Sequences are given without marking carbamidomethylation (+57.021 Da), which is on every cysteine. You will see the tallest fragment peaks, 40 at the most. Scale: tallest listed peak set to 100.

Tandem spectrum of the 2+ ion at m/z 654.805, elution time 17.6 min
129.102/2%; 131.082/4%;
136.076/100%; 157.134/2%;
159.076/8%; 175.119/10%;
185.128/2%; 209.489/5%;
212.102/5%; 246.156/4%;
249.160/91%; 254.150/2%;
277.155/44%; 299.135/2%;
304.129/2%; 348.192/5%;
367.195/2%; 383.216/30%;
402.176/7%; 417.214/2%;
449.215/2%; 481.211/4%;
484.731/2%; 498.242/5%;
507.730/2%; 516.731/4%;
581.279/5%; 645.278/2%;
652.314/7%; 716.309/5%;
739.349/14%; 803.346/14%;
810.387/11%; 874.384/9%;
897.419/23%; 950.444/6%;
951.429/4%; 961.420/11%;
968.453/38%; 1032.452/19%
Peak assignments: 175.119 -> y1 +R, 246.156 -> y2 +A, 383.216 -> y3 +H, 498.242 -> y4 +D, 645.278 -> y5 +M[Oxidation], 716.309 -> y6 +A, 803.346 -> y7 +S, 402.176 -> y7^2, 874.384 -> y8 +A, 961.420 -> y9 +S, 481.211 -> y9^2, 1032.452 -> y10 +A, 516.731 -> y10^2, 277.155 -> b2 +YL, 348.192 -> b3 +A, 581.279 -> y5-CH4SO, 652.314 -> y6-CH4SO, 739.349 -> y7-CH4SO, 810.387 -> y8-CH4SO, 897.419 -> y9-CH4SO, 449.215 -> y9-CH4SO^2, 968.453 -> y10-CH4SO, 484.731 -> y10-CH4SO^2, 507.730 -> y10-H2O^2, 417.214 -> b4-H2O, 249.160 -> a2, 131.082 -> int. AS-CO, 157.134 -> int. LA-CO, 159.076 -> int. AS, 185.128 -> int. LA, 136.076 -> Y immonium
Possible identities:
- YLASASAM[Oxidation]DHAR (confident, 99%)
Mods: oxidation on M8 | Calculated mass: 1307.5928 Da | Bonds covered: 10 of 11 | Species: Felis catus | Order not fixed by the main ion series: Y1-L2

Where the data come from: The sample was prepared from Felis catus. Sample details: material: brain tissue; health: healthy. Digest: trypsin. Acquired on Q Exactive HF with HCD.